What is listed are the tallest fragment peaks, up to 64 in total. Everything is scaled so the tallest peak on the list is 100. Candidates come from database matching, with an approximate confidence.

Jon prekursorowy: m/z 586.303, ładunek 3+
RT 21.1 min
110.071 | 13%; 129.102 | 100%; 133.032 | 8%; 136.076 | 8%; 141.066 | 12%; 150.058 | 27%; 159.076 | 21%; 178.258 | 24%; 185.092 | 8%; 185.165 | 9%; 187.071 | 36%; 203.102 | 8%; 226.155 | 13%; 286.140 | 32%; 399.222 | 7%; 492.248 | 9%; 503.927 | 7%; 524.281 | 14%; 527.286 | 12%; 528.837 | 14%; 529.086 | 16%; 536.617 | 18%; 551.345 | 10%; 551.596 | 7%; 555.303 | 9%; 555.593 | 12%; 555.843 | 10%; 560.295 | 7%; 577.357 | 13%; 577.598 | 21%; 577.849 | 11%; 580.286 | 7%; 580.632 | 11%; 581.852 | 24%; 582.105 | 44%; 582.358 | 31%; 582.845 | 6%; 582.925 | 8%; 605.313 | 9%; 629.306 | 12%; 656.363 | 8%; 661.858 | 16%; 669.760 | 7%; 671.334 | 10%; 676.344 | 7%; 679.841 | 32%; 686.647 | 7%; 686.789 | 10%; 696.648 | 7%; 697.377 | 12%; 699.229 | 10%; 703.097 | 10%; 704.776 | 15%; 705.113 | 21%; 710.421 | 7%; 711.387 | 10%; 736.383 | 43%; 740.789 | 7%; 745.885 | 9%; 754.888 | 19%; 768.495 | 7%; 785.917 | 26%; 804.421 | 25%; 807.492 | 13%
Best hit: GEVIKESKQEHKDVM
Conf.: very strong, 99%
Other candidates: n/a
Formula: C74H125N21O26S; Monoisotopic mass: 1755.8825 Da; From protein: Glial fibrillary acidic protein (GFAP, P14136); Species: Homo sapiens
Interpreted peaks: 110.07 is imm H; 150.06 is y(1); 159.08 is a(2); 187.07 is b(2); 286.14 is b(3); 399.22 is b(4); 492.25 is y(4); 524.28 is y(13)^3; 580.63 is precursor-NH3^3; 629.31 is y(5); 656.36 is b(6); 671.33 is y(11)-NH3^2; 679.84 is y(11)^2; 697.38 is b(12)^2; 736.38 is y(12)^2; 745.89 is b(13)-H2O^2; 754.89 is b(13)^2; 785.92 is y(13)^2; 804.42 is b(14)^2

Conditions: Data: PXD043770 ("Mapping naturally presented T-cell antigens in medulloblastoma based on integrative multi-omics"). Sampled organism(s): Homo sapiens. Conditions of this sample: material: brain tumor tissue; clinical group: medulloblastoma; extract: HLA class II immunoprecipitation (Tü39 and L243). Proteolytic digestion was not part of the sample preparation. Precursors were fragmented using HCD; instrument: Orbitrap Fusion Lumos.